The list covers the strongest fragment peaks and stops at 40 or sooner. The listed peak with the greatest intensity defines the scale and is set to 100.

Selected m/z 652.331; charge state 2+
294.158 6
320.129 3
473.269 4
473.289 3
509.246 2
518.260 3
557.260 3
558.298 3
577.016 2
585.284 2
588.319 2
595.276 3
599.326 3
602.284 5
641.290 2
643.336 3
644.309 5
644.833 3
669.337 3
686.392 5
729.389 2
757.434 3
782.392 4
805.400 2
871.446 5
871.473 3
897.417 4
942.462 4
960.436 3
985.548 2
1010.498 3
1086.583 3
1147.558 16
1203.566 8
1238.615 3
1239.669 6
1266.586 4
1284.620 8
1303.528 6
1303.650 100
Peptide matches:
1. VGHLDFYPNGGK [0.90]
Modifications: none | Chemical formula: C60H86N16O17 | Calculated monoisotopic mass: 1302.6357 Da | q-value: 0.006 | Protein's organism: Bos taurus | Precursor neutral mass: 1302.647 Da
Fragment ions: b3 (294.16) | b6 (669.34) | y7 (782.39) | y8 (897.42) | y9 (1010.50) | y10 (1147.56) | prec (1303.65)

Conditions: The sample analysed here came from Bos taurus. Experimental condition: material: feces; setting: rewilded free-ranging herd, forest and coastal foraging; extract: microbial cell protein, in-gel tryptic digest. Digestion was done with trypsin. Instrument for these spectra: timsTOF Pro.